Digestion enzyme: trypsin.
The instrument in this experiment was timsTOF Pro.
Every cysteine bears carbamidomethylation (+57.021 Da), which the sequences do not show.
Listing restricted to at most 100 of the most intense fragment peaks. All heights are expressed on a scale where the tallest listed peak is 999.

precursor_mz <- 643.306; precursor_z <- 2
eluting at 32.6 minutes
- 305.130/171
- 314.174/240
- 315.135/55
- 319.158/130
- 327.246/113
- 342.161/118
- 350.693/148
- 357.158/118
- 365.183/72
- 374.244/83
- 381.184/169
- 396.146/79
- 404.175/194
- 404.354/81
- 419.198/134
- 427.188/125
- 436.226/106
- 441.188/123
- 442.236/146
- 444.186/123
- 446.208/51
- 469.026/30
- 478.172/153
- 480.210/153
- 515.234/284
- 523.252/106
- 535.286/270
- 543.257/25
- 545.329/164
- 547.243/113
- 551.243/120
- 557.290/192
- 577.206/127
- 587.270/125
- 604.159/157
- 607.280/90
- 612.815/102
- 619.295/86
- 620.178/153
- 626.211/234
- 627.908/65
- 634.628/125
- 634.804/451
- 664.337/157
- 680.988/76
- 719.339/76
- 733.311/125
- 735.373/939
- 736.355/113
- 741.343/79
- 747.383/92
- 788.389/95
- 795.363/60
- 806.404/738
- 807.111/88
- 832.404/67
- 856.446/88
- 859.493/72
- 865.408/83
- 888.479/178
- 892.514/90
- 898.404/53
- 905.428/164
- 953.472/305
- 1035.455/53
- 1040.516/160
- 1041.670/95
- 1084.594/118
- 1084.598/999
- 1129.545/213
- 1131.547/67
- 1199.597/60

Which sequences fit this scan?
SASSFAAEIGSMK [very strong, 99%]

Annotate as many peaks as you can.
ion	m/z
y3	365.183
y5	535.286
y6	664.337
y7	735.373
y8	806.404
y9	953.472
y10	1040.516
b5	480.210
b6	551.243
y8-H2O	788.389
b4-H2O	315.135
b8-H2O	733.311
a6	523.252
p-NH3(2+)	634.804

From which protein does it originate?
ABC transporter permease protein (CCNA_02403, A0A0H3CC01), residues 222 to 234.

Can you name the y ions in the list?
y3, y5, y6, y7, y8, y9 and y10.

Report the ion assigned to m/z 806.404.
m/z 806.404 is labelled y8, which refers to the last 8 residues (AAEIGSMK), charge 1+.

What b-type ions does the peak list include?
b5 and b6.